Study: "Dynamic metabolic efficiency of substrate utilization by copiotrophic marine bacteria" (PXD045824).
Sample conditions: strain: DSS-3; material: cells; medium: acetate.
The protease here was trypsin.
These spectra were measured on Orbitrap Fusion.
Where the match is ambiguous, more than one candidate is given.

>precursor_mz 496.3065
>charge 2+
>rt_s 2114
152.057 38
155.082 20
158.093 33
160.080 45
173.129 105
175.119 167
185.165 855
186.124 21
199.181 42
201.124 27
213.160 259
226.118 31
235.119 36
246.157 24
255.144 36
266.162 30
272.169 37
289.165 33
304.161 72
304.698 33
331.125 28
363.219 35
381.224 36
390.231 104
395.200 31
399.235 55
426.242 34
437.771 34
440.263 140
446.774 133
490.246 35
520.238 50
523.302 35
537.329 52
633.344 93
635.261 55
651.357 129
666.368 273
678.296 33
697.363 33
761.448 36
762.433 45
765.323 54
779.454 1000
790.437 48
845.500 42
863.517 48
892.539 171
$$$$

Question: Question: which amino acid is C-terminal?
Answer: K (lysine).

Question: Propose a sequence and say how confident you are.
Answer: VIIERPHK, 99%

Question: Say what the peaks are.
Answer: 779.454 = y6+, 185.165 = a2+, 666.368 = y5+, 213.160 = b2+, 892.539 = y7+, 446.774 = y7++, 390.231 = y6++, 399.235 = internal IER, 537.329 = y4+, 762.433 = y6-NH3+, 845.500 = b7+, 381.224 = y3+, 235.119 = internal PH, 761.448 = y6-H2O+, 437.771 = y7-H2O++, 266.162 = y2-H2O+

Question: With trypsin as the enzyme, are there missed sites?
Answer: The peptide contains none.

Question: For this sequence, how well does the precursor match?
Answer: We calculate m/z 496.3060, so the error is +1.0 ppm.

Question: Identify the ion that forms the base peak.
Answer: m/z 779.454 is due to y6+, that is, the last 6 residues (IERPHK), charge 1+.